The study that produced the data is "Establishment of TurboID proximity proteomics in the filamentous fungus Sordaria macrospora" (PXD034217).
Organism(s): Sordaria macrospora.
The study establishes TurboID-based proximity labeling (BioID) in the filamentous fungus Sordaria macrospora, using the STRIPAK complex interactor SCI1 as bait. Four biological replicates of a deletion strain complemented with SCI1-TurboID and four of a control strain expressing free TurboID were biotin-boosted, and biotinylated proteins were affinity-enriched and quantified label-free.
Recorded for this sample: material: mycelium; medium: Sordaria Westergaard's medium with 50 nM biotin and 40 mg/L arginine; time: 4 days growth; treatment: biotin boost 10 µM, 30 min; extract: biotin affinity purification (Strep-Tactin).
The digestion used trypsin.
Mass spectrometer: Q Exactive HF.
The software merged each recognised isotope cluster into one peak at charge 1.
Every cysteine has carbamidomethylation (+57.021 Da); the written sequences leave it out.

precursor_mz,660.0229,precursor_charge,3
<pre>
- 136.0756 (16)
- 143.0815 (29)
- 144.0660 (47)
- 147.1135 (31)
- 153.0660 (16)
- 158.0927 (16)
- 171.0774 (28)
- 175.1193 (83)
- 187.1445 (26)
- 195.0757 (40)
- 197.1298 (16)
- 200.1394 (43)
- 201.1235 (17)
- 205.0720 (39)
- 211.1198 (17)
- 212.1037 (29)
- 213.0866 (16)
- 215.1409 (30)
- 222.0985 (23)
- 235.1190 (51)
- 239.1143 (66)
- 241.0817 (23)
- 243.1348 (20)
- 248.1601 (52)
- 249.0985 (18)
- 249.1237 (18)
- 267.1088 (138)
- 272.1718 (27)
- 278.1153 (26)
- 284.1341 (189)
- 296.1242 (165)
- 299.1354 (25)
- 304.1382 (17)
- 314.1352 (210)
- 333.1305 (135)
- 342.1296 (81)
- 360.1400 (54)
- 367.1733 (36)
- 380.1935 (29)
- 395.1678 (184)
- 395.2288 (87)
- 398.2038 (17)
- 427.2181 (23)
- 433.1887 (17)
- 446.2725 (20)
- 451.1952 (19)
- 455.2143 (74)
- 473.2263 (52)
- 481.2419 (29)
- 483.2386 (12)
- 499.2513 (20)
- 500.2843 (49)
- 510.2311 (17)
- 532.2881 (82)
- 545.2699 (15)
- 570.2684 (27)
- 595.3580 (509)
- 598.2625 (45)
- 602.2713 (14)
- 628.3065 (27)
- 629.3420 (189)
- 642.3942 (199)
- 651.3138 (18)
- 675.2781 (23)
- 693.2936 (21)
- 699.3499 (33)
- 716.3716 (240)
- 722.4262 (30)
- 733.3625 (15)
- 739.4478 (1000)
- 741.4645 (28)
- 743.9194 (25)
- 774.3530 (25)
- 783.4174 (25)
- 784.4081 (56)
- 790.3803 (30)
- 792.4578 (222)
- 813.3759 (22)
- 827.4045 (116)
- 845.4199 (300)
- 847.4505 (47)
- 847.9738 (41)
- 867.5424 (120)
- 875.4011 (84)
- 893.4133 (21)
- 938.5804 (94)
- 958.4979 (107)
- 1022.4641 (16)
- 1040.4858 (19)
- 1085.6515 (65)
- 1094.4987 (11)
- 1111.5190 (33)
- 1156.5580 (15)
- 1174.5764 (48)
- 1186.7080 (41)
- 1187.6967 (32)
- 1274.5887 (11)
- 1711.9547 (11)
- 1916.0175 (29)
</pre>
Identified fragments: {"y_1": 175.1193, "y_4": 446.2725, "y_6": 642.3942, "y_7": 739.4478, "y_8": 867.5424, "y_9": 938.5804, "y_10": 1085.6515, "y_15++": 743.9194, "y_16++": 792.4578, "y_17": 1711.9547, "b_2": 267.1088, "b_3": 395.1678, "b_7": 693.2936, "b_9": 893.4133, "b_10": 1040.4858, "b_11": 1111.5190, "y_1-NH3": 158.0927, "y_7-NH3": 722.4262, "y_17-NH3++": 847.9738, "b_2-H2O": 249.0985, "b_8-H2O": 774.3530, "b_9-H2O": 875.4011, "b_10-H2O": 1022.4641, "b_11-NH3": 1094.4987, "a_2": 239.1143, "a_3": 367.1733, "int. PGG": 212.1037, "int. PGGS": 299.1354, "int. PGGSV": 398.2038, "int. PGGSVT": 499.2513}
Likeliest peptide: (fo)-THQPGGSVTFAKPPVIASR 70%; T(fo)HQPGGSVTFAKPPVIASR 15%; anything else 15%
The peaks do not settle the modification site.
Protein's organism: Sordaria macrospora | Precursor neutral mass: 1977.047 Da